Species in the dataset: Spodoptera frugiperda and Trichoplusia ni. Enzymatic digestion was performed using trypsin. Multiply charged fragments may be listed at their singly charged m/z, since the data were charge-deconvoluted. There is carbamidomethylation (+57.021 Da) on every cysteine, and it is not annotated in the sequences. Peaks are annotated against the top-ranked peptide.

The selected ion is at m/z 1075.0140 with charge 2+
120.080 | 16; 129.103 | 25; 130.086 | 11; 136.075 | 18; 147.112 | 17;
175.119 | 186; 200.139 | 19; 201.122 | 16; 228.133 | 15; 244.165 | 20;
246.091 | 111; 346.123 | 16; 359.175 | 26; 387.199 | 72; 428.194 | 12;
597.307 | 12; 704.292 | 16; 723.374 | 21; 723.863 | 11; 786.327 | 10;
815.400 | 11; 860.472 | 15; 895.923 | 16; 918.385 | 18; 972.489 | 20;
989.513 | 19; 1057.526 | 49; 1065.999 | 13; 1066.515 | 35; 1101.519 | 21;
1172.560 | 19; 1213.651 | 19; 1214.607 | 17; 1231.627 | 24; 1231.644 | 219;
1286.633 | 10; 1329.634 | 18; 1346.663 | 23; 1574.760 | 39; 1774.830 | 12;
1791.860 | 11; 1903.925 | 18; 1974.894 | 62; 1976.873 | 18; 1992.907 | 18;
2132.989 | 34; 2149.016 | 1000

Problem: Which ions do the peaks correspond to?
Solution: precursor at 2149.016, y10 at 1231.644, y1 at 175.119, b2 at 246.091, y3 at 387.199, b17 at 1974.894, y13 at 1574.760, precursor-NH3 2+ at 1066.515, b3 at 359.175, y11 at 1346.663, y9-NH3 at 1101.519, y12 2+ at 723.374, y8-NH3 at 972.489, NL-CO internal at 200.139, y10-H2O at 1213.651, y8 at 989.513, y11-NH3 at 1329.634, b8 at 918.385, y16 at 1903.925, y10-NH3 at 1214.607, imm(F) at 120.080, y15 2+ at 895.923, SEE internal at 346.123, LS internal at 201.122, b6 at 704.292, y7 at 860.472, NL internal at 228.133, precursor-H2O 2+ at 1065.999, b4-H2O at 428.194, y5-NH3 at 597.307, b7-NH3 at 786.327

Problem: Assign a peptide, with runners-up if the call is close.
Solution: MNLSEEVDLEEFVARPDR
Posterior probability: 0.99
Close rivals: none in contention

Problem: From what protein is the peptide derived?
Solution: 26S proteasome regulatory subunit 6B (LOC118281902, A0A9R0DKM2, Spodoptera frugiperda), residues 349 to 366 (not unique: other genes encoding it, 1).

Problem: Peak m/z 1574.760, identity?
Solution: mz=1574.760; ion=y13; description=the last 13 residues (EVDLEEFVARPDR), charge 1+